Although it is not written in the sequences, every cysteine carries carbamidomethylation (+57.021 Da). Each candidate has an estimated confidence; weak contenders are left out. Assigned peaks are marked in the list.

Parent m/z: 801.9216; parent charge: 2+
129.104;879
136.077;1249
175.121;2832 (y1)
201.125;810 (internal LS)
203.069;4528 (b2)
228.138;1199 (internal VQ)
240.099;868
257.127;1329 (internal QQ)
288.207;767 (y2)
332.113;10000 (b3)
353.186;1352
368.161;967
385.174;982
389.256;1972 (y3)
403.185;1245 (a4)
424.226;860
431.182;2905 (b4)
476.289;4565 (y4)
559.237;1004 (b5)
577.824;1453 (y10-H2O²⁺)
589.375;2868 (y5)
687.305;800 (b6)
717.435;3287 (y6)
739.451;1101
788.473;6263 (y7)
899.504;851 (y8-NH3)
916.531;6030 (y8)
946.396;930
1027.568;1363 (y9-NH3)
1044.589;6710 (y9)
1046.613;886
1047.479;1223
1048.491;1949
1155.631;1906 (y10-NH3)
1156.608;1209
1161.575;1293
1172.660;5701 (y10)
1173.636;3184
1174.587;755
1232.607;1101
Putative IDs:
1. SDEVQQQAQLSTIR (very high)
Mods: none | Molecular formula: C65H111N21O26 | Matched intensity: 77% | Cleavages seen: 12 of 13 | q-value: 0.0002

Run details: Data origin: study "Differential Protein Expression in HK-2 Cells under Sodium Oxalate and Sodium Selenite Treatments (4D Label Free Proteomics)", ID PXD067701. The sample is from Homo sapiens. Human proximal tubular HK-2 cells were exposed to sodium oxalate (with sodium selenite also studied) to investigate oxalate-induced injury and ferroptosis by label-free proteomics. These runs hold untreated HK-2 cells and sodium oxalate-treated cells, three replicates each. Recorded for this sample: strain: HK-2; material: cells; treatment: sodium oxalate. Proteins were subjected to digestion with trypsin. Fragmentation was carried out by HCD, with Q Exactive as the instrument.